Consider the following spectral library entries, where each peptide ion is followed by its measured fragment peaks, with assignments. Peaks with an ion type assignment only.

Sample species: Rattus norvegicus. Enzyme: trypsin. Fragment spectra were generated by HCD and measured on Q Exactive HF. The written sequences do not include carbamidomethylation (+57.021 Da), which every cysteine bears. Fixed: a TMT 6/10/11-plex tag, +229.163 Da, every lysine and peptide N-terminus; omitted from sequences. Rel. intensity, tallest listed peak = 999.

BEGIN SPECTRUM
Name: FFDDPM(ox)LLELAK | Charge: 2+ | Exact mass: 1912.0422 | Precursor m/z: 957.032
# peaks
[120.081, 45] immonium F;
[230.171, 210] whole tag;
[349.244, 53] a1;
[376.277, 192] y1;
[377.236, 96] b1;
[447.314, 91] y2;
[524.309, 55] b2;
[560.397, 100] y3;
[639.335, 270] b3;
[689.442, 51] y4;
[754.363, 578] b4;
[802.531, 50] y5;
[925.032, 999] p-CH4SO^2;
[948.026, 72] p-H2O^2;
[1095.701, 307] y8-CH4SO;
[1159.700, 116] y8;
[1210.722, 71] y9-CH4SO
END SPECTRUM
Match confidence: confident, 99%

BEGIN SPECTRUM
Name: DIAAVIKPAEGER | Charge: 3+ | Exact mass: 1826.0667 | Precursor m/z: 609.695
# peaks
[175.119, 614] y1;
[230.171, 999] whole tag;
[345.198, 312] b1;
[361.184, 271] y3;
[458.283, 166] b2;
[585.388, 687] b7^2;
[600.363, 208] b4;
[658.312, 317] y6;
[699.429, 203] b5;
[733.957, 245] b10^2;
[741.946, 199] y12^2;
[826.984, 277] b12^2
END SPECTRUM
Match confidence: fairly confident, 90%

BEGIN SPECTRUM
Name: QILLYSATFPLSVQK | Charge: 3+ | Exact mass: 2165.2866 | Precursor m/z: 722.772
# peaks
[120.081, 790] immonium F;
[136.076, 592] immonium Y;
[230.171, 324] whole tag;
[376.276, 999] y1;
[450.790, 236] y6^2;
[471.315, 145] b2;
[504.335, 619] y2;
[584.397, 376] b3;
[603.407, 278] y3;
[690.437, 538] y4;
[697.484, 770] b4;
[803.520, 162] y5;
[860.545, 399] b5;
[900.574, 947] y6;
[947.582, 139] b6;
[1101.652, 367] b8-H2O;
[1119.664, 152] b8
END SPECTRUM
Match confidence: confident, 99%

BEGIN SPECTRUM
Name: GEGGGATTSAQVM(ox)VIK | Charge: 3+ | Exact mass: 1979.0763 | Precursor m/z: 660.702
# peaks
[101.072, 104] immonium Q;
[230.171, 555] whole tag;
[247.112, 153] int. VM(ox);
[376.276, 999] y1;
[489.361, 892] y2;
[587.298, 110] b5;
[588.430, 503] y3;
[639.369, 135] p-CH4SO^3;
[658.338, 331] b6;
[671.470, 372] y4-CH4SO;
[735.466, 421] y4;
[759.389, 266] b7;
[770.537, 160] y5-CH4SO;
[834.541, 180] y5;
[860.431, 218] b8;
[929.455, 111] b9-H2O;
[947.474, 167] b9;
[1018.506, 240] b10;
[1146.565, 233] b11
END SPECTRUM
Match confidence: confident, 99%

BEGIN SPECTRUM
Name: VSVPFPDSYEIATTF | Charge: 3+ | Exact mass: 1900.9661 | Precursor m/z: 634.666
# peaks
[120.081, 254] immonium F;
[136.076, 301] immonium Y;
[166.087, 330] y1;
[175.108, 51] int. TT-CO;
[185.092, 76] int. PD-CO;
[203.102, 56] int. TT;
[213.087, 124] int. PD;
[230.170, 48] whole tag;
[249.124, 41] y2-H2O;
[267.134, 232] y2;
[282.108, 80] int. PDS-H2O;
[293.113, 47] int. YE;
[300.120, 133] int. PDS;
[329.240, 45] b1;
[380.146, 50] int. SYE;
[416.272, 117] b2;
[463.183, 38] int. PDSY;
[487.347, 79] a3;
[497.327, 63] b3-H2O;
[515.340, 999] b3;
[592.225, 198] int. PDSYE;
[612.392, 47] b4;
[705.312, 77] int. PDSYEI;
[731.463, 97] a5;
[759.462, 559] b5;
[971.538, 48] b7;
[1040.560, 45] b8-H2O;
[1350.683, 48] b10
END SPECTRUM
Match confidence: confident, 99%